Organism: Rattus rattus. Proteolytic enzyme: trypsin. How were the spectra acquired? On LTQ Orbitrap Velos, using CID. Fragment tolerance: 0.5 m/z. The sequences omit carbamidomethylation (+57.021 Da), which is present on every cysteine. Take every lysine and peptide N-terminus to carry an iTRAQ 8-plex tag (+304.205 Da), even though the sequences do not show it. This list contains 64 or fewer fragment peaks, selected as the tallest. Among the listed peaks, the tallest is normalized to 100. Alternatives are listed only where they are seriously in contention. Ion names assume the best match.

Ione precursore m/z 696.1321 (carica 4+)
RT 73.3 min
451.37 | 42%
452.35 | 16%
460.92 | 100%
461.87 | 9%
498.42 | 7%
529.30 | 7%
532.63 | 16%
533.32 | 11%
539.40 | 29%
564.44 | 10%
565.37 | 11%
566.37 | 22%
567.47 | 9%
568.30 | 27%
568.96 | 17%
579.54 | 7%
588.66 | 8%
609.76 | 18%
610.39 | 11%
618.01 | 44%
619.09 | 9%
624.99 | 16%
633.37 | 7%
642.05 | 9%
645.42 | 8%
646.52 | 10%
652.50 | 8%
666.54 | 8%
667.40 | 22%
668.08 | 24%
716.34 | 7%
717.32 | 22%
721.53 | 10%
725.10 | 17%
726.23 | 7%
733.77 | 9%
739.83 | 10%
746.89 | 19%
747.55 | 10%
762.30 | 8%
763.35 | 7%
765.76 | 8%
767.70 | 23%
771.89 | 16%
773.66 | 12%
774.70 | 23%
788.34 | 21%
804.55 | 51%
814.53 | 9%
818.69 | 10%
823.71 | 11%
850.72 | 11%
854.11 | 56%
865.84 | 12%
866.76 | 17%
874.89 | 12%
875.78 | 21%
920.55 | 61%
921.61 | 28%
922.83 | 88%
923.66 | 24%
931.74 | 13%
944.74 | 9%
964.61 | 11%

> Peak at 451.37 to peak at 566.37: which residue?
A difference of 115.00 is observed; it matches aspartate (D), residue mass 115.03.

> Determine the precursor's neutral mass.
Taking the proton mass 1.00728 off the m/z and then multiplying by 4 gives 2780.499 Da.

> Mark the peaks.
y1 (451.37) | y2 (566.37) | y5 (920.55) | y5²⁺ (460.92) | y10²⁺ (725.10) | y11²⁺ (774.70) | b3 (646.52) | b9²⁺ (618.01) | b10²⁺ (667.40) | b12²⁺ (767.70) | b15²⁺ (931.74) | b15-H2O²⁺ (922.83) | b4 or b11²⁺ (717.32) | y1 isotope (452.35) | y2 isotope (567.47) | y5 isotope (921.61)

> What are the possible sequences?
INNAAFEAVVVTNTIPQEDK
Est. probability: 0.99
Other contenders: nothing close

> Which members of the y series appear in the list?
y1, y2, y5, y10 and y11.